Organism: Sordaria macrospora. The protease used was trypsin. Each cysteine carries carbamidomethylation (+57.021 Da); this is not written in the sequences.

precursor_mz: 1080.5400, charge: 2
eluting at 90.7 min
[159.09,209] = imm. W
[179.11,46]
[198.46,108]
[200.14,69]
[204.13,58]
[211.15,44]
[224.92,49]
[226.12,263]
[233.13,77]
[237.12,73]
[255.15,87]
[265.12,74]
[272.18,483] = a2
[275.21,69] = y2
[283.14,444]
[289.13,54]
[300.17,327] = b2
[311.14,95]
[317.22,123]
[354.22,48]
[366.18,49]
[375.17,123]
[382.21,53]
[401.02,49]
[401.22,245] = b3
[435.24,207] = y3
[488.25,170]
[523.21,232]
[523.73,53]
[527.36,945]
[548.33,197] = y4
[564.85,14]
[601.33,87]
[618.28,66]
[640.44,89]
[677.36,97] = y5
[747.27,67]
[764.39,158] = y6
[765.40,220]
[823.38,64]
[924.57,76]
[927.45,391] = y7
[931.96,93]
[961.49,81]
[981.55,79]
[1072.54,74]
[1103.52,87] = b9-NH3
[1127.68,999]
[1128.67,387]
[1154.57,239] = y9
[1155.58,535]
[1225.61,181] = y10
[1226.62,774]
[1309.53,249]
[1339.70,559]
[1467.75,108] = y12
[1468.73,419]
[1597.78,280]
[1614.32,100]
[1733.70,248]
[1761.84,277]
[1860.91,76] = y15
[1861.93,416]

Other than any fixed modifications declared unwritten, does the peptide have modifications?
No, nothing to report.

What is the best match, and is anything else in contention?
  WLTYEELANLYSELCKK [0.99]
Looks chimeric with: YFNPCGAHPSGIMGEDPQGVPYNLLPLLGK (3+, m/z 1081.20): 204.13 y2, 311.14 b2, 317.22 y3, 527.36 y5, 1127.68 y10, 1733.70 b16